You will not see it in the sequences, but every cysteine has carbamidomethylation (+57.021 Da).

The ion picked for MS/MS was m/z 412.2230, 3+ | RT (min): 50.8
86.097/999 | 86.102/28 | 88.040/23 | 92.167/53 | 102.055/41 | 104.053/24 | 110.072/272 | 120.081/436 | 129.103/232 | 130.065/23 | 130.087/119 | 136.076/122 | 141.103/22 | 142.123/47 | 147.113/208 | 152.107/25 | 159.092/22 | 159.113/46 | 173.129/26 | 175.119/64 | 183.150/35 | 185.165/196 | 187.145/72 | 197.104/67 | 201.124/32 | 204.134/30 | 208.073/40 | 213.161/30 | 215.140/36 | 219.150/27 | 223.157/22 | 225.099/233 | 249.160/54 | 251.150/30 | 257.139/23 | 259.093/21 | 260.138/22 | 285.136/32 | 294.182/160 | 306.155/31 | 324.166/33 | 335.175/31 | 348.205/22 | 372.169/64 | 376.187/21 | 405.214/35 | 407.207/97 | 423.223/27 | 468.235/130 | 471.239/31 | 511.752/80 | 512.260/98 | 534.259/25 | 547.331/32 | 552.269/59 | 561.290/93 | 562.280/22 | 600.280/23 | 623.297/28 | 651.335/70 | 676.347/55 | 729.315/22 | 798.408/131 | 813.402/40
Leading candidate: LVSHFVEEFK, probability 0.99
Chemical formula: C59H87N13O16 | Calculated mass: 1233.6394 Da | Precursor mass error: +6.3 ppm | Bonds covered: 9 of 9 | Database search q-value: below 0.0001 | Residues the ladder does not order: none
Labelled peaks: 86.097 imm(L/I), 102.055 imm(E), 110.072 imm(H), 120.081 imm(F), 129.103 y_1-H2O, 130.087 y_1-NH3, 147.113 y_1, 185.165 a_2, 197.104 internal-SH-CO, 213.161 b_2, 225.099 internal-SH, 257.139 internal-HF-CO, 259.093 internal-EE, 285.136 internal-HF, 294.182 y_2, 306.155 internal-VSH-H2O, 324.166 internal-VSH, 372.169 internal-SHF, 376.187 internal-FVE, 405.214 y_3-H2O, 423.223 y_3, 468.235 y_7(2+), 471.239 b_8(2+), 511.752 y_8(2+), 534.259 y_4-H2O, 552.269 y_4, 561.290 y_9(2+), 651.335 y_5, 798.408 y_6

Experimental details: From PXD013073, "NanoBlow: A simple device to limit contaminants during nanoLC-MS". Organism: Mus musculus. The sample: material: brain tryptic digest; dose: 100 ng peptide injected. The sample was digested using trypsin. MS2 spectra: HCD, acquired on Q Exactive.